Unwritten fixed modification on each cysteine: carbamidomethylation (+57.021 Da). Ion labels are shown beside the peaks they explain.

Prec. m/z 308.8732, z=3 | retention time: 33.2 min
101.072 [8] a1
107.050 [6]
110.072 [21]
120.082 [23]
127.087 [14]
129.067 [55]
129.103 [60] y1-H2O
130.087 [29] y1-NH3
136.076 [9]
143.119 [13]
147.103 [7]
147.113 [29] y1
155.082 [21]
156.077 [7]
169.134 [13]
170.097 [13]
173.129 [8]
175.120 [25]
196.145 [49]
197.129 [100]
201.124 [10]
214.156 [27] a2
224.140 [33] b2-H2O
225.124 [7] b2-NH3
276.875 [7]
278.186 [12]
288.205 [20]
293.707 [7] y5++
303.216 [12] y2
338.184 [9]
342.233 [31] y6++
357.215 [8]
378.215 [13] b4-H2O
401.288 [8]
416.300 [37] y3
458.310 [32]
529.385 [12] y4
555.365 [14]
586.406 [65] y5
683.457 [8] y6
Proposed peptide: QIPGLIRK
Certainty: 99%
PTMs: none | Share of listed intensity explained: 43%

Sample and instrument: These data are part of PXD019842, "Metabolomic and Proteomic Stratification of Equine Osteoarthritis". Organism(s): Equus caballus. For digestion, trypsin was used. Data acquired on Q Exactive.